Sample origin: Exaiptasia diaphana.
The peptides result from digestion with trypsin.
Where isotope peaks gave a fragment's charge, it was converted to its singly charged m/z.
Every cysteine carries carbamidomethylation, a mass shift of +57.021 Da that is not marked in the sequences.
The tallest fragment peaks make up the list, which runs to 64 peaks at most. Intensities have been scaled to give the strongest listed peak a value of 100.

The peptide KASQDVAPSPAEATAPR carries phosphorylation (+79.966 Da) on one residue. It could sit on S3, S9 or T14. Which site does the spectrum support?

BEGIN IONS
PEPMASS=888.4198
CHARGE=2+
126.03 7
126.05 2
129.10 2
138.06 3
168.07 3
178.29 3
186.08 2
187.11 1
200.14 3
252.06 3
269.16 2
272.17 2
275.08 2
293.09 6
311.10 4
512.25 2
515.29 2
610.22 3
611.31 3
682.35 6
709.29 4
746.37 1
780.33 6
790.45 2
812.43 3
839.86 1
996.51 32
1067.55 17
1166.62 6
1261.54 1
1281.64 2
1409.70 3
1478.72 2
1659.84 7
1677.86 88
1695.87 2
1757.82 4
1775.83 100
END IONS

Fits S3, not S9: y10 at 996.51, y11 at 1067.55 and y12 at 1166.62. The modification must be on S3, not on T14, to fit y10 at 996.51, y11 at 1067.55 and y12 at 1166.62. Localized to S3: KAS[+79.9663]QDVAPSPAEATAPR.

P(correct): 99%
Ions assigned:
200.14	b2
269.16	b3-H3PO4
272.17	y2
512.25	b5-H3PO4
515.29	y5
610.22	b5
611.31	b6-H3PO4
682.35	b7-H3PO4
709.29	b6
780.33	b7
812.43	y8
996.51	y10
1067.55	y11
1166.62	y12
1261.54	b12
1281.64	y13
1409.70	y14
1478.72	y15-H3PO4
1775.83	precursor